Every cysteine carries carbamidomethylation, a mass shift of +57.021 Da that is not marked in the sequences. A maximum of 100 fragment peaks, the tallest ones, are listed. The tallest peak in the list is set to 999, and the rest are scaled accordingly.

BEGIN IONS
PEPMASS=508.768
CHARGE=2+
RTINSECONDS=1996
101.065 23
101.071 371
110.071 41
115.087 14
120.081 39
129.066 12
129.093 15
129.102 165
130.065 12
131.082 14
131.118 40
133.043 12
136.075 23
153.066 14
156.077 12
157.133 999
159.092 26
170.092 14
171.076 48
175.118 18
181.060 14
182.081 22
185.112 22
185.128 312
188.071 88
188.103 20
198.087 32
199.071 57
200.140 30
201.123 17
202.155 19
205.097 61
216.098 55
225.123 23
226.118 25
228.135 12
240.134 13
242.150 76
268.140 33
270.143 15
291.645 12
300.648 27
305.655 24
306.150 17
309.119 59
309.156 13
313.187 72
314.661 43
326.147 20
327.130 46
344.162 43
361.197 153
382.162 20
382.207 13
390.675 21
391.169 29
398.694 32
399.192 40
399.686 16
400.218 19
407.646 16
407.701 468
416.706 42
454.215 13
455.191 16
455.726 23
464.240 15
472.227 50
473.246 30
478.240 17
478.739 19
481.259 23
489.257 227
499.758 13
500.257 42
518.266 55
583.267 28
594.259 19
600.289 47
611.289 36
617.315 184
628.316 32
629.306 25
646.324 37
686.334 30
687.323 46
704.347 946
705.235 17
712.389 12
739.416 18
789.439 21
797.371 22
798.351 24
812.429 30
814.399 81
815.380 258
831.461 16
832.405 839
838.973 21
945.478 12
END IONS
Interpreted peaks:
* 205.10 = y1 +W
* 361.20 = y2 +R
* 489.26 = y3 +Q
* 617.32 = y4 +Q
* 704.35 = y5 +S
* 832.41 = y6 +Q
* 416.71 = y6++
* 473.25 = y7++ +L
* 185.13 = b2 +AL
* 313.19 = b3 +Q
* 400.22 = b4 +S
* 812.43 = b7 +QQR
* 472.23 = y3-NH3
* 600.29 = y4-NH3
* 300.65 = y4-NH3++
* 686.33 = y5-H2O
* 687.32 = y5-NH3
* 344.16 = y5-NH3++
* 814.40 = y6-H2O
* 815.38 = y6-NH3
* 407.70 = y6-H2O++
* 464.24 = y7-H2O++
* 382.21 = b4-H2O
* 157.13 = a2
* 499.76 = precursor-H2O++
* 500.26 = precursor-NH3++
* 188.10 = internal QS-CO
* 198.09 = internal QS-H2O
* 216.10 = internal QS
* 242.15 = internal LQ
* 101.07 = imm(Q)
* 159.09 = imm(W)
Best candidate: ALQSQQRW [firm, 99%]
Modifications: none
Monoisotopic mass: 1015.5199 Da
Species: Homo sapiens
Precursor neutral mass: 1015.521 Da
Residues whose order the peaks leave open: none

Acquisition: In terms of species, the sample is from Homo sapiens. Conditions of this sample: material: prefrontal cortex, sarkosyl-insoluble filament extract; clinical group: FTLD-TDP type C; extract: sarkosyl-insoluble, chymotrypsin digest; fraction: 3. The peptides result from digestion with chymotrypsin. Setup: Q Exactive Plus, HCD.